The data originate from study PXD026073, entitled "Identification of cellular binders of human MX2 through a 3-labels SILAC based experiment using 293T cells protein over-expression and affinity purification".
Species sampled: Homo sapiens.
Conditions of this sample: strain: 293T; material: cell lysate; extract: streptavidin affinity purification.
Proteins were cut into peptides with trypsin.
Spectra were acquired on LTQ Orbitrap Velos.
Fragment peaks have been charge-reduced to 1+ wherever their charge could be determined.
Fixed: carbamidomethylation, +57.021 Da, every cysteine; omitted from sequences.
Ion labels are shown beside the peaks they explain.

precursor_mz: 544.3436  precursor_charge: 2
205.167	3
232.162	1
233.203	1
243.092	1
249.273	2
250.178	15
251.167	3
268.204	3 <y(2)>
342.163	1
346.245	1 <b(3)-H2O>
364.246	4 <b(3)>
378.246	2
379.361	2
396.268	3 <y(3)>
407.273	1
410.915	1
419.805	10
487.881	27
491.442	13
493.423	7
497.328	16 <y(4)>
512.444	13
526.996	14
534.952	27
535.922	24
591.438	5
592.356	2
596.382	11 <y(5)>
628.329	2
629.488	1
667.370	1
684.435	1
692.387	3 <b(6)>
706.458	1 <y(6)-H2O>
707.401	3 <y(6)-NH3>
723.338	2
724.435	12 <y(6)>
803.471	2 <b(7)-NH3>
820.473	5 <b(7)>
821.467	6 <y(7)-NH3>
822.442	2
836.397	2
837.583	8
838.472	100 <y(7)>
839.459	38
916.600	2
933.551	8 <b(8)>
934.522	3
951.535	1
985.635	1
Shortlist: {"LK[Label:13C(6)15N(2)]NQVTQLK[Label:13C(6)15N(2)]": "secure, 99%"}
Modifications: a heavy SILAC label on K2 and a heavy SILAC label on K9
Calculated monoisotopic mass: 1086.6732 Da
Precursor error: -0.5 ppm
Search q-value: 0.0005
Precursor neutral mass: 1086.673 Da
Residues the ladder does not order: L1-K2